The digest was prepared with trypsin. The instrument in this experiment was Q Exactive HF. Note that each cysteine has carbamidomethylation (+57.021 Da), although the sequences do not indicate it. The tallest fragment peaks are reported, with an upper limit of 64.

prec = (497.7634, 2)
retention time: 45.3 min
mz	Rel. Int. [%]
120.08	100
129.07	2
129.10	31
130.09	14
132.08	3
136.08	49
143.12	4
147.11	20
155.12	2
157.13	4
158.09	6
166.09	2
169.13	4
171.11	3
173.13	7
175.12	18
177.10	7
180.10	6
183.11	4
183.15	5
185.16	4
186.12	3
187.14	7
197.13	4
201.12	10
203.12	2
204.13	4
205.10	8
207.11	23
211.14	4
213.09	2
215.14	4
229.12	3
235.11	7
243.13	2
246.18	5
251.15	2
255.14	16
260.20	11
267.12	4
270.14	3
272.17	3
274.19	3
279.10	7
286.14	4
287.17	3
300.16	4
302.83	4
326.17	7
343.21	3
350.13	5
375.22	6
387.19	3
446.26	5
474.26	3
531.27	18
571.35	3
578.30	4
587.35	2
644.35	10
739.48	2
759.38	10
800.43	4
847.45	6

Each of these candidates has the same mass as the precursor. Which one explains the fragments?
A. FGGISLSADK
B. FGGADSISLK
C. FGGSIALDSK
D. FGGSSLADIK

Best fit: D
The matched b and y ions number 3 for A, 4 for B, 3 for C and 6 for D.

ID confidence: 0.99
Peak annotations: immonium F at 120.08 | y1-H2O at 129.10 | y1 at 147.11 | y1-NH3 at 130.09 | y2 at 260.20 | b2 at 205.10 | a2 at 177.10 | y9 at 847.45 | y3 at 375.22 | y4 at 446.26 | internal-LAD at 300.16 | internal-SLAD at 387.19
Likely also present: AYDLGMAPR [z=2] - y1 at 175.12 | b2 at 235.11 | y2 at 272.17 | y3 at 343.21 | b3 at 350.13 | y5 at 531.27 | y6 at 644.35 | y7 at 759.38